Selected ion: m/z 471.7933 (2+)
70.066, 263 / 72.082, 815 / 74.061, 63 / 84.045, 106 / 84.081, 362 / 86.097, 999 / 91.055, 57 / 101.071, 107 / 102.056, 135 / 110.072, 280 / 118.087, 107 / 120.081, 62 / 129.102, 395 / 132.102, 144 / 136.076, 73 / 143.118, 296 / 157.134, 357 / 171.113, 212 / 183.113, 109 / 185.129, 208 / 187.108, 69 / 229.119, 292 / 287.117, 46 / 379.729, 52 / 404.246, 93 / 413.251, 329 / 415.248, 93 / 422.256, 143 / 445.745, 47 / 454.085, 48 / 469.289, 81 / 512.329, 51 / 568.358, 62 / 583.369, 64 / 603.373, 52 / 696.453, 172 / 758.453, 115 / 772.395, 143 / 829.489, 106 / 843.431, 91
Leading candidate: LAQRVKEV [0.99]
Formula: C41H75N13O12
Theoretical neutral mass: 941.5658 Da
Matched intensity: 64%
Backbone bonds with an ion: 6 of 7
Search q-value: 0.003
From protein: Lipid droplet-regulating VLDL assembly factor AUP1 (AUP1, Q9Y679)
Taxon: Homo sapiens
Order taken from the database: Q3-R4
Fragment assignments: {"y1": 118.087, "y6": 758.453, "y6++": 379.729, "y7": 829.489, "y7++": 415.248, "b2": 185.129, "b4": 469.289, "b5": 568.358, "b6": 696.453, "b7++": 413.251, "y2-H2O": 229.119, "b7-H2O++": 404.246, "a2": 157.134, "internal QRVK": 512.329, "immonium V": 72.082, "immonium E-H2O": 84.045, "immonium K-NH3": 84.081, "immonium L/I": 86.097, "immonium Q": 101.071, "immonium E": 102.056}

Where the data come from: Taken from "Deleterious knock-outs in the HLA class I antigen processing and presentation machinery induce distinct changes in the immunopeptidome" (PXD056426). The sample material stems from Homo sapiens. These are peptides measured without any protease digest. The peptide ions were fragmented by HCD; the mass spectrometer was Q Exactive HF.